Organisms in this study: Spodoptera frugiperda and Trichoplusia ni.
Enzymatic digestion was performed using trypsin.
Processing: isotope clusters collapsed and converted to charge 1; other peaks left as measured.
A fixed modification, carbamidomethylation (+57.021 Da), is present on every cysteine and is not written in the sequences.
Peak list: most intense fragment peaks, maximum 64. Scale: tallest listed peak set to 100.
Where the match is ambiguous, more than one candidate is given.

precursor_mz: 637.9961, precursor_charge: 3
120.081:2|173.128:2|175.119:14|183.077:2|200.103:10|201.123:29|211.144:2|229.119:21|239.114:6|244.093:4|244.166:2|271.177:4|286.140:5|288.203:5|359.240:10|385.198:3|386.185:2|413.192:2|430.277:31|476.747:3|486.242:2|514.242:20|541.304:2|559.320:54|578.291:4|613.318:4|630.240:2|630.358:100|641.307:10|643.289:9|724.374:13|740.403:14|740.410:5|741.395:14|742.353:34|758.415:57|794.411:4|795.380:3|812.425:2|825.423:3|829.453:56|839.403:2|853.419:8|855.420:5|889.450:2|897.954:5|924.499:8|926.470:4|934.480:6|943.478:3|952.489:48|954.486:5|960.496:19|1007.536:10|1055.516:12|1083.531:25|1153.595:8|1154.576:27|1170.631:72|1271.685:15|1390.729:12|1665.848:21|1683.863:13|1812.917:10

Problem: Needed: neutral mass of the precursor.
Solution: 1910.966 Da, from (m/z − 1.00728) × 3.

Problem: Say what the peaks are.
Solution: {"y1": 175.119, "y2": 288.203, "y3": 359.240, "y4": 430.277, "y5": 559.320, "y6": 630.358, "y7": 758.415, "y8": 829.453, "y9": 960.496, "y11": 1170.631, "y12": 1271.685, "y16": 1683.863, "y17": 1812.917, "b2": 229.119, "b3": 286.140, "b6": 641.307, "b7": 742.353, "b8": 839.403, "b9": 952.489, "b9^2+": 476.747, "b10": 1083.531, "b11": 1154.576, "y2-17": 271.177, "y5-18": 541.304, "y7-18": 740.403, "y7-17": 741.395, "y8-17": 812.425, "y11-17": 1153.595, "y13-18": 1390.729, "y16-18": 1665.848, "y17-18^2+": 897.954, "b9-18": 934.480, "a2": 201.123, "a9": 924.499, "int(AQ)": 200.103, "int(PL)": 211.144, "int(HT)": 239.114, "int(FHT)": 386.185, "int(GAFH)": 413.192, "imm(F)": 120.081}

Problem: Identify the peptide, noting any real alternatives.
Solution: VEGAFHTPLMAQAEAALR, high

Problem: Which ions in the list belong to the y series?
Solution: y1, y2, y3, y4, y5, y6, y7, y8, y9, y11, y12, y16 and y17.

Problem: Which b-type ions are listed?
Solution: b2, b3, b6, b7, b8, b9, b10 and b11.

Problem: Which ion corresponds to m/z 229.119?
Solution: Ion: b2. m/z: 229.119. Corresponds to the first 2 residues (VE), charge 1+.

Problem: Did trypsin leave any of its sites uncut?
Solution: None.